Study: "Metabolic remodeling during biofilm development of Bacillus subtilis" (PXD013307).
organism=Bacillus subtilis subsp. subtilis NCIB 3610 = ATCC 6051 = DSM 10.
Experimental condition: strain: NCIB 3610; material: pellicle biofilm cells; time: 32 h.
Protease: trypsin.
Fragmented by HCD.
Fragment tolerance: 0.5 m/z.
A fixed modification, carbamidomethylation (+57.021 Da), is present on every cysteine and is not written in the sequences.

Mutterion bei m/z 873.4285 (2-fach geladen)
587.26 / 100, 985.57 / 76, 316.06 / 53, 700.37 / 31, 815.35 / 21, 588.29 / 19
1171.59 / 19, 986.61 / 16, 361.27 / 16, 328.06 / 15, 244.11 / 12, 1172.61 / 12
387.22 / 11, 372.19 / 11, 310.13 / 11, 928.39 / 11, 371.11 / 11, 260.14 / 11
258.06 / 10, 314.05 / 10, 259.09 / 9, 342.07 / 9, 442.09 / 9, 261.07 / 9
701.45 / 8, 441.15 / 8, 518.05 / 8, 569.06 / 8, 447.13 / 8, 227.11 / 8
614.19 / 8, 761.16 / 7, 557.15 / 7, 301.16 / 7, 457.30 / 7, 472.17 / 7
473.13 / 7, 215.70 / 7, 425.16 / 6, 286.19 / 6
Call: GEEMAGWGLDLPETIK [very strong, 99%]
Modified residues: none
Backbone bonds with an ion: 11 of 15
Taxon: Bacillus subtilis
Observed mass: 1744.842 Da
Assigned peaks:
y2: 260.14
b3: 316.06
y3: 361.27
b4: 447.13
y4-H2O: 472.17
b5: 518.05
b6-H2O: 557.15
y5: 587.26
y5 13C: 588.29
y6: 700.37
y6 13C: 701.45
b7: 761.16
y7: 815.35
y8: 928.39
y9: 985.57
y9 13C: 986.61
y10: 1171.59
y10 13C: 1172.61